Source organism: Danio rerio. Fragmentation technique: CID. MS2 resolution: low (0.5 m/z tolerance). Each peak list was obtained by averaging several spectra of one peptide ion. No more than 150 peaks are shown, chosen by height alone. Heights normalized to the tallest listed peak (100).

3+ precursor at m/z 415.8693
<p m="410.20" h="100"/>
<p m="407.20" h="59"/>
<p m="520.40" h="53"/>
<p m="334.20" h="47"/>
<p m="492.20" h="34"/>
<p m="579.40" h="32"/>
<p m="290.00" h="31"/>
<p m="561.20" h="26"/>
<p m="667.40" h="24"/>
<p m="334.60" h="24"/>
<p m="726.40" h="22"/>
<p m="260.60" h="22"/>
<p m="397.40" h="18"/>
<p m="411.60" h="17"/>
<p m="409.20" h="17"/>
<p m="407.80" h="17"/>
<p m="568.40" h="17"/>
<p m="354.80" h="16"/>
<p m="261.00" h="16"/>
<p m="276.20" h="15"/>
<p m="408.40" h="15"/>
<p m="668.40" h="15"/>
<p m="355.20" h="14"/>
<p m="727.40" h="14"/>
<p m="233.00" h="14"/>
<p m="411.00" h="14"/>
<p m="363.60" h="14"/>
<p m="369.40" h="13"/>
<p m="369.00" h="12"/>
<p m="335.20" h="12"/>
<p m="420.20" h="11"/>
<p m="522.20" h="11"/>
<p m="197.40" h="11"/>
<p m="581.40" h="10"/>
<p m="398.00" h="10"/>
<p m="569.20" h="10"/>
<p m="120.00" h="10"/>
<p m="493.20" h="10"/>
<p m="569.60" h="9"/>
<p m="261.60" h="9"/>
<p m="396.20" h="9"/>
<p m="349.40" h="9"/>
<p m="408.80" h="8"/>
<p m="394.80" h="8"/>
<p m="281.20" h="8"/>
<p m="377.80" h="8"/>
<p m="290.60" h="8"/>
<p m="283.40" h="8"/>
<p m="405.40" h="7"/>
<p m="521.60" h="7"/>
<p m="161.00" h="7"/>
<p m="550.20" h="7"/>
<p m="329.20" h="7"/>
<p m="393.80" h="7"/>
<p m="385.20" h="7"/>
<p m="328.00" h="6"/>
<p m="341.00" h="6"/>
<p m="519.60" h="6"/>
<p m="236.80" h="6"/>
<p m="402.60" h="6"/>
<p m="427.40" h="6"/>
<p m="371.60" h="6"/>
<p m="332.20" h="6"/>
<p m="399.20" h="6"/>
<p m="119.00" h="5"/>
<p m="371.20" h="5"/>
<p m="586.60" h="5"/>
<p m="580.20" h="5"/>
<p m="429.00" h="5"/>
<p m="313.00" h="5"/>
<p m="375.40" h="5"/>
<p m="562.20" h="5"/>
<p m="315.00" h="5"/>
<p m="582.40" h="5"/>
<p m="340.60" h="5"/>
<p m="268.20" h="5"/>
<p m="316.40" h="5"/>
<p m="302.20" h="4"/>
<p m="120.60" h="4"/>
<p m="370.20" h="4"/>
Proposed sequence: RGDYSFLMEK, 99%
PTMs: none; Calculated mass: 1244.5860 Da
Ion assignments: y2 (276.20); y3 (407.20); y4 (520.40); y5 (667.40); y5++ (334.20); y6++ (377.80); b3 (329.20); b4 (492.20); b5 (579.40); b5++ (290.00); b6 (726.40); b7++ (420.20); b6-H2O++ (354.80); prec-H2O+++ (410.20); Imm-F (120.00); b4 M+1 (493.20); y4 M+1 (521.60)